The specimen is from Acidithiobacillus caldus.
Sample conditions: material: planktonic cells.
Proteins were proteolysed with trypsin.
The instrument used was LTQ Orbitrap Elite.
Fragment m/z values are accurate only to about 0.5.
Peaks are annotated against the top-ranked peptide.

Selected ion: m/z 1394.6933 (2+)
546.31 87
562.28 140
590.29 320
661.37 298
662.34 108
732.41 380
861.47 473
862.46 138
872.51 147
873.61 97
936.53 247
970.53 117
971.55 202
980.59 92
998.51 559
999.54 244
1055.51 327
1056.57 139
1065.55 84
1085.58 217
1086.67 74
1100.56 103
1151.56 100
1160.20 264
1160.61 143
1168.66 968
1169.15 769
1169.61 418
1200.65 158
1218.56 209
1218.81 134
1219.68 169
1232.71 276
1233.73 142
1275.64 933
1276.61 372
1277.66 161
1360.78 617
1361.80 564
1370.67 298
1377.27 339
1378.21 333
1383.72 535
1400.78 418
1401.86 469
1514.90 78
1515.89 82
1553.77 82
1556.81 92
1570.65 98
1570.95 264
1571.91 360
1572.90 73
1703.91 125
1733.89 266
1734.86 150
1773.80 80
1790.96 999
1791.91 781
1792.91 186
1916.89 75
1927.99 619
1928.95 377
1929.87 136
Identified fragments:
1790.96	y16
1168.66	y21^2
1275.64	b12
1791.91	y16 iso1
1927.99	y17
998.51	b9
1383.72	y12-NH3
861.47	b8
1400.78	y12
732.41	b7
1928.95	y17 iso1
1276.61	b12 iso1
1055.51	b10
590.29	b5
661.37	b6
1370.67	b13-H2O
1232.71	y10
1733.89	y15
1570.95	y14
999.54	b9 iso1
1085.58	y9
1218.56	b11
971.55	y8
1200.65	b11-H2O
1734.86	y15 iso1
872.51	y7
1233.73	y10 iso1
562.28	a5
1056.57	b10 iso1
862.46	b8 iso1
1703.91	b16
970.53	a9
662.34	b6 iso1
873.61	y7 iso1
980.59	b9-H2O
1556.81	b15
1553.77	y14-NH3
1916.89	b18
1086.67	y9 iso1
Top hit: (pyro)-QLLDHAAEHGYGIPAFNVNNLEQVR, probability 99%
Modifications: cyclisation to pyroglutamate on the N-terminus
Molecular formula: C124H186N36O38
Calculated monoisotopic mass: 2787.3729 Da
Precursor mass error: -0.3 ppm
Explained intensity: 67%
Protein: Fructose-1,6-bisphosphate aldolase (BAE27_14750, A0A1E7YIX5)
Position in protein: 8-32
Species: Acidithiobacillus caldus
Order taken from the database: Q1-D4, P14-A15, N19-R25